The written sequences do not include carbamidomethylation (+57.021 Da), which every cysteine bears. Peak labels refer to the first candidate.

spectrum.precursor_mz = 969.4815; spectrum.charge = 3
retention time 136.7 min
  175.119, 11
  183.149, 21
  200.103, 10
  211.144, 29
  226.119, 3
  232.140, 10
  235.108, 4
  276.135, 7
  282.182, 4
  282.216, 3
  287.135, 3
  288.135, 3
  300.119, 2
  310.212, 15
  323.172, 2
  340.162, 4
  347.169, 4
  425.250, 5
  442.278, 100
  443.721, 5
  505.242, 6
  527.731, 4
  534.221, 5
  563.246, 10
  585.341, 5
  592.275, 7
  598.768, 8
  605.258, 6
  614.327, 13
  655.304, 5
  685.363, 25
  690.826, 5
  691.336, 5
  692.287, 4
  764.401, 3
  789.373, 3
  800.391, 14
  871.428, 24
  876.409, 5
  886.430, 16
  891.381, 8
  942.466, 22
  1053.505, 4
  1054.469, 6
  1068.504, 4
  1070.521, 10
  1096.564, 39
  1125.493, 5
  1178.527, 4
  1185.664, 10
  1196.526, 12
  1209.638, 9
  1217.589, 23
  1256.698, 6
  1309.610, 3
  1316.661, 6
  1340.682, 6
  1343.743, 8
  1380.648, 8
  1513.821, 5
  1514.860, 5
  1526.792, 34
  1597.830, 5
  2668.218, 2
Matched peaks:
y1 +R: 175.119
y2 +G: 232.140
y4 +PL: 442.278
y6 +GD: 614.327
y7 +A: 685.363
y8 +D: 800.391
y9 +A: 871.428
y10 +A: 942.466
y11 +Q: 1070.521
y12 +F: 1217.589
y13 +V: 1316.661
y15 +PL: 1526.792
y16 +A: 1597.830
b2 +FS: 235.108
b5 +AQA: 505.242
b6 +S: 592.275
b9 +PSD: 891.381
b11 +YA: 1125.493
b12 +A: 1196.526
b13 +L: 1309.610
b14 +A: 1380.648
y4-NH3: 425.250
y11-NH3: 1053.505
b3-H2O: 288.135
int PL-CO: 183.149
int AQ: 200.103
int PL: 211.144
int FQ: 276.135
int LAP: 282.182
int SAQ: 287.135
int PSD: 300.119
int PLV: 310.212
int FQA: 347.169
int PSDYA: 534.221
int PLVFQ: 585.341
int PSDYAA: 605.258
Matches:
1. FSAQASPSDYAALAPLVFQAADAGDPLGR	99%
Modifications: none
Molecular formula: C130H196N34O42
Calculated monoisotopic mass: 2905.4246 Da
Explained intensity: 72%
Cleavages seen: 19 of 28
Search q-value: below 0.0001
Source protein: BadF/BadG/BcrA/BcrD ATPase family protein (SPO1841, Q5LSC7)
Protein's organism: Ruegeria pomeroyi
Neutral mass: 2905.423 Da
Stretches of unproven order: F1-S2, A3-A5, P7-D9, Y10-A11, P15-L16, G24-D25, P26-L27

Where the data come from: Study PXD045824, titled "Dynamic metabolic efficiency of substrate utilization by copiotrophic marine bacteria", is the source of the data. Species listed for the study: Alteromonas macleodii and Ruegeria pomeroyi DSS-3. Sample details: strain: DSS-3; material: cells; medium: acetate. Proteolysis: trypsin. MS used: Orbitrap Fusion.